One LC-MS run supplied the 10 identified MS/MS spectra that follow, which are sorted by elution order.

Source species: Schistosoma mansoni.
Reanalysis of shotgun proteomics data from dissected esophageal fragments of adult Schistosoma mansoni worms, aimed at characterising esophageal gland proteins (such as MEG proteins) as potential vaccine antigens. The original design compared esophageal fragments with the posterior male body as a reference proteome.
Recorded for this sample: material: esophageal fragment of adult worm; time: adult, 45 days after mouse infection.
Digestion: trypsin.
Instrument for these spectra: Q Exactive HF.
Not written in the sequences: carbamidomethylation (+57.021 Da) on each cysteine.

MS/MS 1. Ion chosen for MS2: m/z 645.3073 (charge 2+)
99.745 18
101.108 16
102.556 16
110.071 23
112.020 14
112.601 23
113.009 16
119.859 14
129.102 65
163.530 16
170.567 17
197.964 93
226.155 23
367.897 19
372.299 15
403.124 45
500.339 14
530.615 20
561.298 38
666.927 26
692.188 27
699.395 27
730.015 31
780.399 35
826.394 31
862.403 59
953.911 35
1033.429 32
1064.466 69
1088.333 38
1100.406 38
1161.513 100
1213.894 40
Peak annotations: y9 (1161.51); y8 (1064.47); y1-H2O (129.10); y6 (862.40); y4 (561.30); b2 (226.16); a1 (101.11)
Interpretation: KPSDWDEREK (probable)
Matched intensity: 34% | Residues the ladder does not order: S3-D4, W5-D6, E7-K10

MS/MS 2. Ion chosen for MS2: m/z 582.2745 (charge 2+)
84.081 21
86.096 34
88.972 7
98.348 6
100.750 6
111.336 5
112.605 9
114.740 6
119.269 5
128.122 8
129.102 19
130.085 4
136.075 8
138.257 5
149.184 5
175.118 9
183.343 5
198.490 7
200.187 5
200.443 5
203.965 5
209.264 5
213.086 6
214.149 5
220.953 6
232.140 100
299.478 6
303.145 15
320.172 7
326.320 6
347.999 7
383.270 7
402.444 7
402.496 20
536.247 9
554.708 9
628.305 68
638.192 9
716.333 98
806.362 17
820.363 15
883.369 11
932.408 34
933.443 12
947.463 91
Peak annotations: y2 (232.14); y8 (947.46); y6 (628.31); b8 (932.41); y1 (175.12); b4 (536.25); Imm-Y (136.08); internal-YR (320.17); internal-PD (213.09)
Interpretation: TDYRPSPDGR (probable)
Matched intensity: 44% | Residues the ladder does not order: T1-D2, Y3-R4, P5-D8

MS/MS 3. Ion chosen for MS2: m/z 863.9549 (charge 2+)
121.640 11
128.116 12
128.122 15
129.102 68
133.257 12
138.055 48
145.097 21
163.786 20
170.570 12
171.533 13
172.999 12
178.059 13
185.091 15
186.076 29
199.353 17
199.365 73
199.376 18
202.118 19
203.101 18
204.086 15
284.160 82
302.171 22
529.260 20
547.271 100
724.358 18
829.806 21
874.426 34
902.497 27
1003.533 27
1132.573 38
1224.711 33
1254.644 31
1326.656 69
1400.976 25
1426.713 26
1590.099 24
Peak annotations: y5 (547.27); b3-H2O (284.16); y12 (1326.66); y1-H2O (129.10); y10 (1132.57); y9 (1003.53); y8 (902.50); b3 (302.17); y5-H2O (529.26); b7 (724.36); b2 (203.10); b2-H2O (185.09)
Interpretation: TTVVGHETINKPTSDK (probable)
Matched intensity: 48% | Residues the ladder does not order: G5-H6, I9-K11, P12-K16

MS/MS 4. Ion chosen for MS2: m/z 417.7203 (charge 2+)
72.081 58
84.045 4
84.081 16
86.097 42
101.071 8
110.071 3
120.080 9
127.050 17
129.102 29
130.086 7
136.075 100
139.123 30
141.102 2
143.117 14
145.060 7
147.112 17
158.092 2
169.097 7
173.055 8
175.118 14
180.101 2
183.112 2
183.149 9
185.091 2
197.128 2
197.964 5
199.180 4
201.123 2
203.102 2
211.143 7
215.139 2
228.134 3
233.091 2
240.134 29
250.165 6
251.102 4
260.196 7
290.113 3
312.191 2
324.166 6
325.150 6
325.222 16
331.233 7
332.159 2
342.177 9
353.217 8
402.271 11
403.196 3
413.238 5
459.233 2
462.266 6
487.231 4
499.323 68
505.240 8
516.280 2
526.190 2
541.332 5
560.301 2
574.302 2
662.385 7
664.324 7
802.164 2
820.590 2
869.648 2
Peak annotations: Imm-Y (136.08); y5 (499.32); Imm-L/I (86.10); internal-PAA (240.13); y1-H2O (129.10); y1 (147.11); Imm-K-NH3 (84.08); y4 (402.27); internal-PAAI (353.22); b2 (173.06); y2 (260.20); y1-NH3 (130.09); a2 (145.06); y6 (662.39); y3 (331.23); internal-PA (169.10); y5(2+) (250.17); internal-YPAA (403.20); internal-PA-CO (141.10); internal-YPA (332.16)
Interpretation: GDYPAAIK (confident)
Matched intensity: 56% | Residues the ladder does not order: G1-D2

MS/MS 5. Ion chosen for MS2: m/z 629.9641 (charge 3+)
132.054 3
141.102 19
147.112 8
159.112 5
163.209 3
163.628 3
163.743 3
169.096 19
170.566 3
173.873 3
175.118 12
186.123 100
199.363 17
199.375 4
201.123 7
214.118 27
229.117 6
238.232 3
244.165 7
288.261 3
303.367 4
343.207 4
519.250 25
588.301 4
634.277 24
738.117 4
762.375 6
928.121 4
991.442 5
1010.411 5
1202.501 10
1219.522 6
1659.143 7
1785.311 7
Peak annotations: a2 (186.12); b2 (214.12); y4 (519.25); y5 (634.28); y1 (175.12); y10-NH3 (1202.50); internal-ID-CO (201.12); y6 (762.38); internal-ID (229.12); y10 (1219.52); y8 (991.44)
Interpretation: NVIDLNNNDNKDETNR (probable)
Matched intensity: 62% | Residues the ladder does not order: N1-V2, I3-N6, D9-N10, E13-N15

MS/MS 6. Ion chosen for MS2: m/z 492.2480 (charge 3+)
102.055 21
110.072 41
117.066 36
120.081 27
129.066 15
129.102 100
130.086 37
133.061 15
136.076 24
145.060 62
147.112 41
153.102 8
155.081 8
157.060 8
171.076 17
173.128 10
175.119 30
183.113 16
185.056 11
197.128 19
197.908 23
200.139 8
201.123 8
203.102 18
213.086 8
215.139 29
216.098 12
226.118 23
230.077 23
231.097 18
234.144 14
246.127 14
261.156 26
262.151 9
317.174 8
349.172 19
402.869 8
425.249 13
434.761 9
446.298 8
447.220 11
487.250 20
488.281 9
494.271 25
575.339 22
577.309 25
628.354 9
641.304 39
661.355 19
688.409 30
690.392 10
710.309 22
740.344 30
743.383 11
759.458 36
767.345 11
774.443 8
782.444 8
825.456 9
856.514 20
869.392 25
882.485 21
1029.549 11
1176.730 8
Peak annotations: y1-H2O (129.10); b2 (145.06); y1 (147.11); Imm-H (110.07); y1-NH3 (130.09); a2 (117.07); y6 (688.41); Imm-F (120.08); y2 (261.16); y8 (882.49); Imm-E (102.06); b3 (216.10); y9 (1029.55); y4 (488.28); y7 (825.46)
Interpretation: SGATEFGHSLNLNK (confident)
Matched intensity: 38% | Residues the ladder does not order: S1-G2, T4-E5, S9-L10, N11-L12

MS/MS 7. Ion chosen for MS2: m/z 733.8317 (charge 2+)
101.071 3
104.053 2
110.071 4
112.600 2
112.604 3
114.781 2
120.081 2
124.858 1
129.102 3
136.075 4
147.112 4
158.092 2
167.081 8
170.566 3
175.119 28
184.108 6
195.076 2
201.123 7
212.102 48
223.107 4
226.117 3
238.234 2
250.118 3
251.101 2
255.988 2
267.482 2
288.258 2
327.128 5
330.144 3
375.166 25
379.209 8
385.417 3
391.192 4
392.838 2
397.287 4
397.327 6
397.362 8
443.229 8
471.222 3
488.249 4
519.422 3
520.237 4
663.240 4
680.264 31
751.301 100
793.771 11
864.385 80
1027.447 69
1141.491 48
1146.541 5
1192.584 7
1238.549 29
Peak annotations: y6 (751.30); y7 (864.39); y8 (1027.45); y9 (1141.49); internal-PN (212.10); y5 (680.26); y10 (1238.55); y1 (175.12); internal-PNY (375.17); a2 (201.12); internal-PN-CO (184.11); internal-DPN (327.13); y5-NH3 (663.24); y4 (520.24); Imm-Y (136.08); y3 (391.19); internal-PNYL (488.25); y1-NH3 (158.09)
Interpretation: IDPNYLACETDR (confident)
Matched intensity: 79% | Residues the ladder does not order: I1-D2, T10-D11

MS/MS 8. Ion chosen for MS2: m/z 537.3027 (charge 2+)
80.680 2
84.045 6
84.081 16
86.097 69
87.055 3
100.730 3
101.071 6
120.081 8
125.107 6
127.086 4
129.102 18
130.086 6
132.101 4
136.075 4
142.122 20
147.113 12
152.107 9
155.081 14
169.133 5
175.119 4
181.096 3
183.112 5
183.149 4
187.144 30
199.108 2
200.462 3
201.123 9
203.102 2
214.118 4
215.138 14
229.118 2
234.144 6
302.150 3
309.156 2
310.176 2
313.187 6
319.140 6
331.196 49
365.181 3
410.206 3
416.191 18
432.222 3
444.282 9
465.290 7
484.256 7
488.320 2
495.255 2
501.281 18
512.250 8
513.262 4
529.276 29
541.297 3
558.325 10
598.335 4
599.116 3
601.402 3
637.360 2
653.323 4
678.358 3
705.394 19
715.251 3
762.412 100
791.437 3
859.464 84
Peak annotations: y7 (762.41); y8 (859.46); Imm-L/I (86.10); y3 (331.20); a2 (187.14); internal-PGFNL (529.28); y6 (705.39); internal-PGFN (416.19); y1-H2O (129.10); Imm-K-NH3 (84.08); b2 (215.14); internal-PG (155.08); y1 (147.11); y5 (558.33); y4 (444.28); Imm-F (120.08); y1-NH3 (130.09); internal-GFN (319.14); y2 (234.14); y3-H2O (313.19); internal-PG-CO (127.09); Imm-N (87.06); y5-NH3 (541.30); internal-PGF (302.15); internal-TP-H2O (181.10); internal-GFNL (432.22); internal-TP (199.11)
Interpretation: LTPGFNLPSK (confident)
Matched intensity: 75% | Residues the ladder does not order: L1-T2

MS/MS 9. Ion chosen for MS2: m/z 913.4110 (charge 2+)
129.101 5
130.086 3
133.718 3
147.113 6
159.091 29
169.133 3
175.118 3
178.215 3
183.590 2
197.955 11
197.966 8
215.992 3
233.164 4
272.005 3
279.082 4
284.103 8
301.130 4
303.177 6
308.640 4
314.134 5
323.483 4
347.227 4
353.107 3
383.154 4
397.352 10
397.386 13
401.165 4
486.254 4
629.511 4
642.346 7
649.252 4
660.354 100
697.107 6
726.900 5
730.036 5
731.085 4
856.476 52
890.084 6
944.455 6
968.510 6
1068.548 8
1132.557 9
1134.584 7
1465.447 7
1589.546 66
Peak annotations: y6 (660.35); y8 (856.48); Imm-W (159.09); y10 (1132.56); y6-H2O (642.35); y1 (147.11); y1-H2O (129.10); internal-PSE (314.13); internal-PSES (401.17); internal-MM[+15.9949] (279.08); internal-WN (301.13); y3 (347.23); y1-NH3 (130.09)
Interpretation: FDWNMM[+15.9949]EPVPSESIK (probable)
Matched intensity: 50% | Residues the ladder does not order: F1-M5, M6-E7, P8-V9, P10-E12, S13-I14

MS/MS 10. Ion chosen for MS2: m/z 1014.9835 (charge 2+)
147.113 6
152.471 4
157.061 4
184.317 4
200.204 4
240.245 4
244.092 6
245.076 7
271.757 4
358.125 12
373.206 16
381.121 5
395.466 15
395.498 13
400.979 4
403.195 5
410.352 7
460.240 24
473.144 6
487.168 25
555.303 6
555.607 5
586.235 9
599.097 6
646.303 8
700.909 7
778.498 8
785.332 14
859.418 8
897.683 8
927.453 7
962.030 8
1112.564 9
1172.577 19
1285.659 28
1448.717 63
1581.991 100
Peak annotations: y12 (1448.72); y11 (1285.66); y4 (460.24); y10 (1172.58); y3 (373.21); y1 (147.11); y5-H2O (555.30); b3 (381.12)
Interpretation: GYCSLYLNEENLISPEK (probable)
Matched intensity: 34% | Residues the ladder does not order: G1-C3, S4-L5, N8-I13, P15-E16